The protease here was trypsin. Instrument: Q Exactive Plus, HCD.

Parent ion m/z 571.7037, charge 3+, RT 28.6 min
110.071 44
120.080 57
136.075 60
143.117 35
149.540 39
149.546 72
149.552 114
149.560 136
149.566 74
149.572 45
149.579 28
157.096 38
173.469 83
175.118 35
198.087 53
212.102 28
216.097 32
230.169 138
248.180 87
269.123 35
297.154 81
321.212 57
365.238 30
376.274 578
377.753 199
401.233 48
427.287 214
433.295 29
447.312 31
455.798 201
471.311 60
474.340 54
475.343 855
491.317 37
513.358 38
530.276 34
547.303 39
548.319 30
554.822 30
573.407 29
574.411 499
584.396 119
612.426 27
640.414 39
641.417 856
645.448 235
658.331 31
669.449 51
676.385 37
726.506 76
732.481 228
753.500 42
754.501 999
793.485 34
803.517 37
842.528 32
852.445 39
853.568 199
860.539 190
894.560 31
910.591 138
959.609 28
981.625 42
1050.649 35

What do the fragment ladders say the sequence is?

The precursor at m/z 571.7037 with charge 3+ has a neutral mass of 1712.089 Da.

Start at 19.018 (water plus a proton) and follow the y series from the C-terminus:
y1 376.274: +357.256 = K(+229.16)
y2 475.343: +99.069 = V
y3 574.411: +99.068 = V
y4 645.448: +71.037 = A
y5 732.481: +87.033 = S
y6 803.517: +71.036 = A
y7 860.539: +57.022 = G
y8 959.609: +99.070 = V
From the final y ion to the whole peptide (MH+): 753.49 = a stretch that the mass alone does not identify

b-ion series, N-terminus onward, starting at 1.007 (a proton):
b ion 471.311: +470.304 = a gap that may be L/I + Q, after taking off the terminal +229.16 (this step gives no order)
b ion 584.396: +113.085 = L/I
b ion 641.417: +57.021 = G
b ion 754.501: +113.084 = L/I
b ion 853.568: +99.067 = V
b ion 910.591: +57.023 = G
b ion 981.625: +71.034 = A

Putting the steps together: <470.304>LGLVGASAVVK[TMT6plex]. This is not a full sequence. Read L as L or I.

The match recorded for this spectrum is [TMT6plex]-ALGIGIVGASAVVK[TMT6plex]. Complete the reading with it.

[TMT6plex]-ALG accounts for the 470.304 gap (calc. 470.306).
Total: 1712.097 Da calculated, 1712.089 Da from the precursor.

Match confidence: almost certain
Peak labels:
157.096	int VG
198.087	int GAS-H2O
216.097	int GAS
230.169	whole tag
376.274	y1
471.311	b3
475.343	y2
574.411	y3
584.396	b4
641.417	b5
645.448	y4
726.506	a6
732.481	y5
754.501	b6
803.517	y6
842.528	y7-H2O
853.568	b7
860.539	y7
910.591	b8
959.609	y8
981.625	b9
1050.649	b10-H2O